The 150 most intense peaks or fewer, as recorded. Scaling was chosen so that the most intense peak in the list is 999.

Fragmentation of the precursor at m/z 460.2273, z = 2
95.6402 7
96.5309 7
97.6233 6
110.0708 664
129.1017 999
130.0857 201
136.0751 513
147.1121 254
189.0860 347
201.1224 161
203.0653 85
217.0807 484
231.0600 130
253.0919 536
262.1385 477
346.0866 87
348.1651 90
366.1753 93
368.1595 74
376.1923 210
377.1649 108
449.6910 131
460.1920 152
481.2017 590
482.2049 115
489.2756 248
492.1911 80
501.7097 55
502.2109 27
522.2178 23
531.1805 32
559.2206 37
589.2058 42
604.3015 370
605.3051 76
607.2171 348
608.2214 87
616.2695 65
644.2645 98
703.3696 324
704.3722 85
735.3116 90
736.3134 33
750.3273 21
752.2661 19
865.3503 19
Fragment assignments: y4 (376.19), y5 +L (489.28), y6 +D (604.30), y7 +V (703.37), b2 +SE (217.08), a2 (189.09), y6 M+1 (605.31), y7 M+1 (704.37)
Suggested sequence: SEVDLSGGR
Probability correct: 0.99
Theoretical neutral mass: 918.4407 Da; Error: -0.7 ppm; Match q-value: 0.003; Protein: Alpha/beta hydrolase fold protein (bphD, I7FBN9); Location: 4-12; Organism: Mycolicibacterium smegmatis

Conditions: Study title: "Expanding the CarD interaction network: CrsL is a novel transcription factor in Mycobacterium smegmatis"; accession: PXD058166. Sample organism: Mycolicibacterium smegmatis. Digestion was done with trypsin. How were the spectra acquired? On Orbitrap Fusion Lumos, using HCD.